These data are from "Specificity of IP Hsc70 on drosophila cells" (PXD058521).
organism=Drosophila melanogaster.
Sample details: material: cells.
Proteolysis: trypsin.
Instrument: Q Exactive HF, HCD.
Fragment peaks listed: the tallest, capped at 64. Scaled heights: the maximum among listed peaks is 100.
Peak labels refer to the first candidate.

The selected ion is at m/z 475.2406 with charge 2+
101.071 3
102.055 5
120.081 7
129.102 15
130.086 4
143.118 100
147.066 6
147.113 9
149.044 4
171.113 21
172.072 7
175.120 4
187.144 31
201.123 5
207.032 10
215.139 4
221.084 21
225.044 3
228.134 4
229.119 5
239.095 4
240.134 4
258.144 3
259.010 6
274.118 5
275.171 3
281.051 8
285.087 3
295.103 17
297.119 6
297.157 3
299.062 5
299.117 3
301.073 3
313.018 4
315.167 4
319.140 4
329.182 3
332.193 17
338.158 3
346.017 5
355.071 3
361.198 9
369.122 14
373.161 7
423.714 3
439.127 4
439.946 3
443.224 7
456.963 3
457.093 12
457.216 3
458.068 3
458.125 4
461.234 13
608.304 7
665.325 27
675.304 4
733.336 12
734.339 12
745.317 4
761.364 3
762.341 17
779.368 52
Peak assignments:
- 147.113: y1 +K
- 275.171: y2 +Q
- 332.193: y3 +G
- 461.234: y4 +E
- 608.304: y5 +F
- 665.325: y6 +G
- 779.368: y7 +N
- 171.113: b2 +GL
- 675.304: b7
- 129.102: y1-H2O
- 130.086: y1-NH3
- 258.144: y2-NH3
- 315.167: y3-NH3
- 443.224: y4-H2O
- 761.364: y7-H2O
- 762.341: y7-NH3
- 143.118: a2
- 172.072: NG internal
- 228.134: LN internal
- 319.140: NGF internal
- 101.071: Imm-Q
- 102.055: Imm-E
- 120.081: Imm-F
Assignment: GLNGFEGQK, very high
Mods: none | Molecular formula: C41H64N12O14 | Monoisotopic mass: 948.4665 Da | Error: +0.2 ppm | Matched intensity: 55% | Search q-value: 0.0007 | Measured neutral mass: 948.467 Da